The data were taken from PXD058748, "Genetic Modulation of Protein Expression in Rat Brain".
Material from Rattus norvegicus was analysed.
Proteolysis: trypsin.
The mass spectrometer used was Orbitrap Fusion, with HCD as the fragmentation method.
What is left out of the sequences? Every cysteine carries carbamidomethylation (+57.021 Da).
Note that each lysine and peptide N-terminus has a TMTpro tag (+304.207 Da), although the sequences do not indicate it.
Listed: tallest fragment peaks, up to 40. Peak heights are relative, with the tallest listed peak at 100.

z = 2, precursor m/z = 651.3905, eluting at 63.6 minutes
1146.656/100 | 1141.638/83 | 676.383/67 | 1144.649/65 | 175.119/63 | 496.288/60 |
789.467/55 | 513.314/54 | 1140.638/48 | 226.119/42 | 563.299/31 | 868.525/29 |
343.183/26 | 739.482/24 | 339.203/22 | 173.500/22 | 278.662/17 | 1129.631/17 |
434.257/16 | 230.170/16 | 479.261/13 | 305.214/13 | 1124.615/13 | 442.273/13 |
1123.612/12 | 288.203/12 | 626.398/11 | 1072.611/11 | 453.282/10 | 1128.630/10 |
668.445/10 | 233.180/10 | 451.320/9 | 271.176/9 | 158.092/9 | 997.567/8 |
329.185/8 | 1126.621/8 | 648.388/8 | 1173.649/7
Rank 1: EELIPQLR (prob. 0.99)
Elemental formula: C52[13C]7H101N13[15N]2O17 | Intensity explained: 50% | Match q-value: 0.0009 | Protein match: Ubiquitin carboxyl-terminal hydrolase 47 (Usp47, A0A8I6A571) | Residues: 1177-1184 | Protein's organism: Rattus norvegicus | Precursor neutral mass: 1300.766 Da | Order taken from the database: P5-Q6
Peak identities: y1-NH3 at 158.09 | y1 at 175.12 | int(PQ) at 226.12 | y2-NH3 at 271.18 | y2 at 288.20 | whole tag at 305.21 | int(IPQ) at 339.20 | b1 at 434.26 | y4-NH3 at 496.29 | y4 at 513.31 | b2 at 563.30 | y5 at 626.40 | a3 at 648.39 | b3 at 676.38 | y6 at 739.48 | b4 at 789.47 | y7 at 868.53